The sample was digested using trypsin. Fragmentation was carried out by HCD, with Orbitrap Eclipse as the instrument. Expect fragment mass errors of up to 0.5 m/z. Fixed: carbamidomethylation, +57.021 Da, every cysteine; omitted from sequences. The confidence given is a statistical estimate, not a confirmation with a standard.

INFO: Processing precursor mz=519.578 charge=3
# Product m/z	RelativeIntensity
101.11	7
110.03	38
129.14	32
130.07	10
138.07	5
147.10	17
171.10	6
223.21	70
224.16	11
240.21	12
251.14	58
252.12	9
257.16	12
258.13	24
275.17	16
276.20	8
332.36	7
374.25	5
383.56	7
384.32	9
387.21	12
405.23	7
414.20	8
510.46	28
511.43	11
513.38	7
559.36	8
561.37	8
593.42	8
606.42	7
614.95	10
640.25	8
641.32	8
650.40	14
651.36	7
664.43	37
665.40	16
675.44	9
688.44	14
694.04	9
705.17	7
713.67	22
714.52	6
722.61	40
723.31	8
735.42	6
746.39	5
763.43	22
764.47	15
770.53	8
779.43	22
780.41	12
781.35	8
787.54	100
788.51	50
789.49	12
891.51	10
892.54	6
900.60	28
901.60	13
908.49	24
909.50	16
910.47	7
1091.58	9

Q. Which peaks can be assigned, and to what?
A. 147.10 y1 +K; 405.23 y3 +EE; 561.37 y5 +GV; 675.44 y6 +N; 1091.58 y10; 614.95 y11²⁺ +H; 650.40 y12²⁺ +A; 694.04 y13²⁺ +S; 722.61 y14²⁺ +G; 171.10 b2 +LG; 258.13 b3 +S; 129.14 y1-H2O; 387.21 y3-H2O; 240.21 b3-H2O; 735.42 b8-H2O; 641.32 b13²⁺ or y12-H2O²⁺; 110.03 immonium H

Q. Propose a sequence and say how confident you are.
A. LGSAHSEAENGVEEK (0.99)